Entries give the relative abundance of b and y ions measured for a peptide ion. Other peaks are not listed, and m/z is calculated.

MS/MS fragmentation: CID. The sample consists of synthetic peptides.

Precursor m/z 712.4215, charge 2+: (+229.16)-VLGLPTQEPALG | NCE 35
x: 329.239 h: 8 ann: b1
x: 357.213 h: 54 ann: y4
x: 442.323 h: 8 ann: b2
x: 486.256 h: 14 ann: y5
x: 499.344 h: 3 ann: b3
x: 612.428 h: 100 ann: b4
x: 614.314 h: 16 ann: y6
x: 810.529 h: 8 ann: b6
x: 812.415 h: 54 ann: y8
x: 938.587 h: 27 ann: b7
x: 1067.630 h: 92 ann: b8
x: 1095.604 h: 3 ann: y11
x: 1235.720 h: 8 ann: b10

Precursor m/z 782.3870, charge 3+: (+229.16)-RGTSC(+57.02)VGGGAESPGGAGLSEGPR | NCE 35
x: 329.193 h: 13 ann: y3
x: 386.271 h: 2 ann: b1
x: 396.205 h: 3 ann: b5^2+
x: 445.739 h: 2 ann: b6^2+
x: 458.236 h: 2 ann: y4
x: 474.250 h: 3 ann: b7^2+
x: 499.257 h: 25 ann: y11^2+
x: 502.761 h: 5 ann: b8^2+
x: 531.272 h: 18 ann: b9^2+
x: 542.773 h: 9 ann: y12^2+
x: 544.340 h: 4 ann: b3
x: 545.268 h: 11 ann: y5
x: 566.790 h: 22 ann: b10^2+
x: 607.294 h: 1 ann: y13^2+
x: 631.372 h: 100 ann: b4
x: 642.813 h: 1 ann: y14^2+
x: 658.352 h: 5 ann: y6
x: 671.323 h: 2 ann: y15^2+
x: 674.827 h: 93 ann: b12^2+
x: 699.834 h: 7 ann: y16^2+
x: 715.373 h: 22 ann: y7
x: 723.354 h: 7 ann: b13^2+
x: 728.345 h: 21 ann: y17^2+
x: 751.865 h: 14 ann: b14^2+
x: 786.410 h: 4 ann: y8
x: 791.403 h: 3 ann: b5
x: 815.894 h: 9 ann: b16^2+
x: 843.432 h: 13 ann: y9
x: 844.405 h: 11 ann: b17^2+
x: 890.472 h: 4 ann: b6
x: 900.453 h: 24 ann: y10
x: 901.410 h: 14 ann: y20^2+
x: 944.463 h: 4 ann: b19^2+
x: 947.493 h: 3 ann: b7
x: 980.445 h: 2 ann: y22^2+
x: 997.506 h: 79 ann: y11
x: 1004.514 h: 2 ann: b8
x: 1008.984 h: 33 ann: b20^2+
x: 1037.495 h: 4 ann: b21^2+
x: 1061.536 h: 3 ann: b9
x: 1084.538 h: 31 ann: y12
x: 1086.021 h: 21 ann: b22^2+
x: 1132.573 h: 5 ann: b10
x: 1213.581 h: 8 ann: y13
x: 1261.616 h: 9 ann: b11
x: 1284.618 h: 1 ann: y14
x: 1348.648 h: 12 ann: b12
x: 1398.661 h: 1 ann: y16
x: 1455.682 h: 3 ann: y17

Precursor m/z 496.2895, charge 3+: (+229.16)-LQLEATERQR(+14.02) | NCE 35
x: 189.135 h: 7 ann: y1
x: 237.151 h: 21 ann: y3^2+
x: 301.672 h: 2 ann: y4^2+
x: 317.193 h: 6 ann: y2
x: 343.254 h: 9 ann: b1
x: 352.196 h: 3 ann: y5^2+
x: 387.714 h: 100 ann: y6^2+
x: 471.313 h: 21 ann: b2
x: 473.294 h: 4 ann: y3
x: 508.778 h: 1 ann: y8^2+
x: 572.807 h: 5 ann: y9^2+
x: 584.397 h: 18 ann: b3
x: 585.838 h: 23 ann: b8^2+
x: 649.867 h: 20 ann: b9^2+
x: 703.385 h: 1 ann: y5
x: 713.440 h: 44 ann: b4
x: 784.477 h: 6 ann: b5
x: 885.524 h: 1 ann: b6
x: 1014.567 h: 5 ann: b7
x: 1016.548 h: 1 ann: y8

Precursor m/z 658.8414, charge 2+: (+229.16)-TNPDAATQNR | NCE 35
x: 289.162 h: 2 ann: y2
x: 331.218 h: 44 ann: b1
x: 417.220 h: 17 ann: y3
x: 436.715 h: 4 ann: y8^2+
x: 445.261 h: 100 ann: b2
x: 518.268 h: 8 ann: y4
x: 542.314 h: 24 ann: b3
x: 589.305 h: 11 ann: y5
x: 728.378 h: 18 ann: b5
x: 775.369 h: 12 ann: y7
x: 799.415 h: 38 ann: b6
x: 872.422 h: 62 ann: y8
x: 900.462 h: 14 ann: b7
x: 986.465 h: 43 ann: y9
x: 1028.521 h: 12 ann: b8
x: 1142.564 h: 14 ann: b9

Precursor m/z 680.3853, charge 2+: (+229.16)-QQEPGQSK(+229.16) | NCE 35
x: 358.229 h: 16 ann: b1
x: 373.224 h: 1 ann: y5^2+
x: 376.276 h: 9 ann: y1
x: 463.308 h: 13 ann: y2
x: 486.287 h: 18 ann: b2
x: 591.366 h: 4 ann: y3
x: 615.330 h: 81 ann: b3
x: 648.388 h: 21 ann: y4
x: 745.441 h: 100 ann: y5
x: 769.404 h: 3 ann: b5
x: 874.483 h: 12 ann: y6
x: 897.463 h: 5 ann: b6
x: 984.495 h: 8 ann: b7
x: 1002.542 h: 14 ann: y7

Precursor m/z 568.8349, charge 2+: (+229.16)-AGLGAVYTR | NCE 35
x: 175.119 h: 12 ann: y1
x: 276.167 h: 4 ann: y2
x: 301.207 h: 18 ann: b1
x: 358.229 h: 18 ann: b2
x: 439.230 h: 7 ann: y3
x: 471.313 h: 20 ann: b3
x: 528.334 h: 19 ann: b4
x: 538.298 h: 12 ann: y4
x: 599.371 h: 68 ann: b5
x: 609.336 h: 6 ann: y5
x: 666.357 h: 33 ann: y6
x: 698.440 h: 100 ann: b6
x: 779.441 h: 10 ann: y7
x: 836.462 h: 44 ann: y8
x: 861.503 h: 41 ann: b7
x: 962.551 h: 24 ann: b8